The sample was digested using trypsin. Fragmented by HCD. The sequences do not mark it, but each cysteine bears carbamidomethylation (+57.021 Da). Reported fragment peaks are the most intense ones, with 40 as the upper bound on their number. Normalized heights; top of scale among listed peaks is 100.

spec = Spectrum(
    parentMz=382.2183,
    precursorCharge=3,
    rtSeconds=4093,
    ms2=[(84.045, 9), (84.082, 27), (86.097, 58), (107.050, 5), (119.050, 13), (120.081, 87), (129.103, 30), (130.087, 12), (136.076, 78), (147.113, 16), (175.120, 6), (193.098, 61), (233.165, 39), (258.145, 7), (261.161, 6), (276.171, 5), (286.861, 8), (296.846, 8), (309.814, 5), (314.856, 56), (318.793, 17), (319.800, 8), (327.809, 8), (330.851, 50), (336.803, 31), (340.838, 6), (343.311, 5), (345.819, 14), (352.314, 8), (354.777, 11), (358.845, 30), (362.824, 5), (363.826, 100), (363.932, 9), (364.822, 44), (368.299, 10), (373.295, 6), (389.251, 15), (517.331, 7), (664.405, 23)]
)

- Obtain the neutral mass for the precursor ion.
  Take the m/z, subtract 1.00728, multiply what remains by 3, and you get 1143.633 Da.

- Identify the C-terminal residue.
  It is lysine (K).

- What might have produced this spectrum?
  1) GYFIFKLEK | 99%

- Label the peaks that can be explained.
  imm E-H2O 84.045
imm K-NH3 84.082
imm L/I 86.097
imm F 120.081
y1-H2O 129.103
y1-NH3 130.087
imm Y 136.076
y1 147.113
a2 193.098
y2-H2O 258.145
y6(2+) 389.251
y4 517.331
y5 664.405

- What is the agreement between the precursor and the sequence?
  Theoretical m/z 382.2182; mass error +0.2 ppm.